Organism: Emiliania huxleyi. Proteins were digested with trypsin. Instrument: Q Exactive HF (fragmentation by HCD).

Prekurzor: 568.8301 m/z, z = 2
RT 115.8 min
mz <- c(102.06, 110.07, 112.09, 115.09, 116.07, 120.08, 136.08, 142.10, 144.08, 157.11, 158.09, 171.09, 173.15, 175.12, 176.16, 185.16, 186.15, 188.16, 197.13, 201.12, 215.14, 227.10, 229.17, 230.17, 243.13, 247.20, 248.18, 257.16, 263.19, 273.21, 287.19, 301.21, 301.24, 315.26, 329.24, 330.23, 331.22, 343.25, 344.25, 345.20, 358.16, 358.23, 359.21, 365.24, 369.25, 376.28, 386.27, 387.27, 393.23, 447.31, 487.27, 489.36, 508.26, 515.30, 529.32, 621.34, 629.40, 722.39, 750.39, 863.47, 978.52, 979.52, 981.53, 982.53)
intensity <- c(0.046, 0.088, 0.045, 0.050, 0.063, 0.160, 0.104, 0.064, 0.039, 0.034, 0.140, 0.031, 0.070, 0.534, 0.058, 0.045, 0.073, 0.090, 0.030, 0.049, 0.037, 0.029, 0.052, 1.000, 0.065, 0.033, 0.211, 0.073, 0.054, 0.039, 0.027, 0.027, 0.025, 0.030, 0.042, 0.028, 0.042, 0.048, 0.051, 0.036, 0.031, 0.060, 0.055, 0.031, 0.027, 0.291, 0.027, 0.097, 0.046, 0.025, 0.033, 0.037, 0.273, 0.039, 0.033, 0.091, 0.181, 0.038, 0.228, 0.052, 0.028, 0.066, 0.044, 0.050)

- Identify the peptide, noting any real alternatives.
  [TMT6plex]-YDIEIVR 0.95

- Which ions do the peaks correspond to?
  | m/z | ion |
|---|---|
| 175.12 | y1 |
| 387.27 | y3 |
| 629.40 | y5 |
| 393.23 | b1 |
| 508.26 | b2 |
| 621.34 | b3 |
| 750.39 | b4 |
| 863.47 | b5 |
| 157.11 | y1-H2O |
| 158.09 | y1-NH3 |
| 257.16 | y2-NH3 |
| 365.24 | a1 |
| 722.39 | a4 |
| 358.16 | DIE internal |
| 102.06 | imm. E |
| 112.09 | imm. R-NH3 |
| 136.08 | imm. Y |
| 230.17 | cleaved tag |

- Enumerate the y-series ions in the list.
  y1, y3 and y5.